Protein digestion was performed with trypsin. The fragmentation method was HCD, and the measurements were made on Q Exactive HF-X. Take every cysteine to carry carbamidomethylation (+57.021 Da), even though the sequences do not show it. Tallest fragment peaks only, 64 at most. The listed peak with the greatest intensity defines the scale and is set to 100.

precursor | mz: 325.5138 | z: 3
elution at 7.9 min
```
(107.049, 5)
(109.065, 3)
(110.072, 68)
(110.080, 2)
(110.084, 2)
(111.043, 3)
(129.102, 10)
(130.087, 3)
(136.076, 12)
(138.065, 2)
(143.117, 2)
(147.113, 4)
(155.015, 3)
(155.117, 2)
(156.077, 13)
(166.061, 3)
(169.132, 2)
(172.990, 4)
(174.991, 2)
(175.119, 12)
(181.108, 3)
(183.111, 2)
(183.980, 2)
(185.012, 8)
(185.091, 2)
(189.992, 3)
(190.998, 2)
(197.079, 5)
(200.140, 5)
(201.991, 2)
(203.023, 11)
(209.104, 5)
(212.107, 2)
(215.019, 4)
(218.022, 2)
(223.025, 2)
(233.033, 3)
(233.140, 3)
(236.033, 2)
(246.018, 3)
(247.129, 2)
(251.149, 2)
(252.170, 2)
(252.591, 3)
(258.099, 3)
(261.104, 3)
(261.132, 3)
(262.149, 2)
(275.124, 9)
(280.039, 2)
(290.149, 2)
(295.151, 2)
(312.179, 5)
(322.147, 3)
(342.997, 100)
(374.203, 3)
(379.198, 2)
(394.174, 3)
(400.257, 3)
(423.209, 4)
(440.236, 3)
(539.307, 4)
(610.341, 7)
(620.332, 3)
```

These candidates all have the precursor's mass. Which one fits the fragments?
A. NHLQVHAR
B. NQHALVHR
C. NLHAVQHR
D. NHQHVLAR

C
How many b and y ions does each candidate match? 3 for A, 2 for B, 6 for C and 1 for D.

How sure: secure, 99%
Peak annotations:
  110.072 H immonium
  175.119 y1
  610.341 y5
  312.179 y2
  200.140 a2
  423.209 y3-NH3
  539.307 y4
  440.236 y3
  374.203 y6^2
  212.107 y3-NH3^2
  295.151 y2-NH3